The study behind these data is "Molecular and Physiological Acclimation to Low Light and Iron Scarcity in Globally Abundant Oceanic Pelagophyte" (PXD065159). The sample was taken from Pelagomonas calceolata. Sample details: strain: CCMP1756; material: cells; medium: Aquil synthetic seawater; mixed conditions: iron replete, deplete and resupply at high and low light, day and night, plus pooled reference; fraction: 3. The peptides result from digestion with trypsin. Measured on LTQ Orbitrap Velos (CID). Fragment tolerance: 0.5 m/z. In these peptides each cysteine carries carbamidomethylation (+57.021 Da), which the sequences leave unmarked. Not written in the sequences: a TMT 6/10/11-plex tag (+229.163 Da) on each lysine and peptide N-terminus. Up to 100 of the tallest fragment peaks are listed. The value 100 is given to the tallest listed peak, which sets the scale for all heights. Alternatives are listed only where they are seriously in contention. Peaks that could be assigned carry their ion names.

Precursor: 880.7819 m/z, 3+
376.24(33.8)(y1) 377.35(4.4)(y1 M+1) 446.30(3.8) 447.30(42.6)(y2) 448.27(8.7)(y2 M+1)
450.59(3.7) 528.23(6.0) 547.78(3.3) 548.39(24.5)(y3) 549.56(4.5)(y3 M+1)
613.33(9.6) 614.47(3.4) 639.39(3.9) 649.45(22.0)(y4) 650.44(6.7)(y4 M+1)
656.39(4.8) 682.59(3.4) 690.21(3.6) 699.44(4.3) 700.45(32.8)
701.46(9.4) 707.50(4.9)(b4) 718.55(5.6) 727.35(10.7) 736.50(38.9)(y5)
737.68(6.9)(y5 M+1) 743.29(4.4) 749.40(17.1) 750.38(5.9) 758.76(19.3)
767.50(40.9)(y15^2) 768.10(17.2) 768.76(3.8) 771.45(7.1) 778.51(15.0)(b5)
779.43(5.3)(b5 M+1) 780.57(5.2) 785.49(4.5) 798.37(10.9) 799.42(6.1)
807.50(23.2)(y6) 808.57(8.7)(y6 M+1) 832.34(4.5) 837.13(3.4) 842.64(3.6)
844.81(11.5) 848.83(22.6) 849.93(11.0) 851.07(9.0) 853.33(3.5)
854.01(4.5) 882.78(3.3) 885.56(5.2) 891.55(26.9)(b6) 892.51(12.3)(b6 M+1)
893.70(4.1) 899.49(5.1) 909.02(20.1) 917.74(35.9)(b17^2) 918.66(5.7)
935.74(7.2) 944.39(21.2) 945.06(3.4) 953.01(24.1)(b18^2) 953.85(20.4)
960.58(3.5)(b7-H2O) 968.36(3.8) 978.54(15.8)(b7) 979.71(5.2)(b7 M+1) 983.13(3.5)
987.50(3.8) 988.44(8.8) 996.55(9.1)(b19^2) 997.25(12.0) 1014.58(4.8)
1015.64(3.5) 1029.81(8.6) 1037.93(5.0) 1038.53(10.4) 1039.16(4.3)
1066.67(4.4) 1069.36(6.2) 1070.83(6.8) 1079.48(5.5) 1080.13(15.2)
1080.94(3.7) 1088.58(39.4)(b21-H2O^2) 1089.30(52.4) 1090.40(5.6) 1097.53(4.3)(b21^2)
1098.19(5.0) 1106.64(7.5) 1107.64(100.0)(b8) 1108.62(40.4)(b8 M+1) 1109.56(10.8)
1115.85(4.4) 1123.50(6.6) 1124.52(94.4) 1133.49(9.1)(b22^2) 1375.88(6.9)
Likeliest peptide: IGCFALSEPGNGSDAGAASTTAK, 99%
Modifications: only the fixed ones | Formula: C106[13C]8H184N28[15N]2O39S | Calculated mass: 2639.3267 Da | Precursor mass error: -1.1 ppm | Explained intensity: 47% | From protein: Short-chain specific acyl-CoA dehydrogenase, mitochondrial (PECAL_5P27550, A0A8J2SVL1) | Species: Pelagomonas calceolata | Residues whose order the peaks leave open: I1-F4, P9-A17